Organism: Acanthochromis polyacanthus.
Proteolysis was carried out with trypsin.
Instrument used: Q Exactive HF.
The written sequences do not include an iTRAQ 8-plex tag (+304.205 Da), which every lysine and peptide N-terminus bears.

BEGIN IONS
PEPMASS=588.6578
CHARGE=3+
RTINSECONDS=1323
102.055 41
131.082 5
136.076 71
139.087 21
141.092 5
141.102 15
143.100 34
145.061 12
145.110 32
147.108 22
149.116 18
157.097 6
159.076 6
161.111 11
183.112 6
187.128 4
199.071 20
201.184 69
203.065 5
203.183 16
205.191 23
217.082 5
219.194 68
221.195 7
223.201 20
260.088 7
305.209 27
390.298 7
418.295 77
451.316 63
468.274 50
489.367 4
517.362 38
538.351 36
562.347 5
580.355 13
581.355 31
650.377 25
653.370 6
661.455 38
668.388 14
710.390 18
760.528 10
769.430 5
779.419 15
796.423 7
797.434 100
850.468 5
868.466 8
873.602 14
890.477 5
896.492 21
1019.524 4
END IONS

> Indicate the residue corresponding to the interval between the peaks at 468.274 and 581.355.
The residue mass of leucine or isoleucine (L/I) is 113.084, which matches the gap of 113.081.

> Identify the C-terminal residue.
Lysine (K).

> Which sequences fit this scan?
YLSEVASGDSK, firm

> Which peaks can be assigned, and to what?
102.06 is Imm-E, 136.08 is Imm-Y, 260.09 is int(SGD), 305.21 is intact tag, 451.32 is y1, 468.27 is b1, 538.35 is y2, 581.36 is b2, 650.38 is b3-H2O, 653.37 is y3, 668.39 is b3, 710.39 is y4, 769.43 is a4, 779.42 is b4-H2O, 797.43 is b4, 850.47 is y6-H2O, 868.47 is y6, 896.49 is b5

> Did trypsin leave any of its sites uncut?
No.